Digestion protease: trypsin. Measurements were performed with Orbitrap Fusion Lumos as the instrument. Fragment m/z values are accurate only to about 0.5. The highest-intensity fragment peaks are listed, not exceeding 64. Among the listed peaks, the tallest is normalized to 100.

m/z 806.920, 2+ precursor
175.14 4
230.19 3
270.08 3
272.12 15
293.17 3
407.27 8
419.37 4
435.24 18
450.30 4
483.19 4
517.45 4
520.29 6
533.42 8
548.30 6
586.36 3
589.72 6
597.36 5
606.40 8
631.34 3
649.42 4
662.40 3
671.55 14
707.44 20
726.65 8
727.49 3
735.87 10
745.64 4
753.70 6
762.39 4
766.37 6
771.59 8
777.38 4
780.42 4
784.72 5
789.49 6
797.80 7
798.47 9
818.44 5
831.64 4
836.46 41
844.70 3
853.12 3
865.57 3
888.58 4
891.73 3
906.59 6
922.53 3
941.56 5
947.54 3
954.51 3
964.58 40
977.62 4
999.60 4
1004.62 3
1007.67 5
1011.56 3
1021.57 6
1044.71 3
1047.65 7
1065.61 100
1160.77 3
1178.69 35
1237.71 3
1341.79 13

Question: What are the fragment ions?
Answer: {"y1 +R": 175.14, "y3 +QF": 450.30, "y5 +GV": 606.40, "y6 +T": 707.44, "y7 +E": 836.46, "y8 +K": 964.58, "y9 +T": 1065.61, "y10 +I": 1178.69, "y11 +Y": 1341.79, "y11^2": 671.55, "y12^2 +E": 735.87, "y13^2 +A": 771.59, "b3 +AAE": 272.12, "b4 +Y": 435.24, "b5 +I": 548.30, "b6 +T": 649.42, "b7 +K": 777.38, "b8 +E": 906.59, "b9 +T": 1007.67, "y7-H2O": 818.44, "y8-NH3": 947.54, "y10-H2O": 1160.77, "b6-H2O": 631.34, "b8-H2O": 888.58, "a4": 407.27, "a5": 520.29}

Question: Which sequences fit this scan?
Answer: AAEYITKETGVQFR
Match confidence: very strong, 99%

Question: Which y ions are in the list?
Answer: y1, y3, y5, y6, y7, y8, y9, y10, y11, y12 and y13.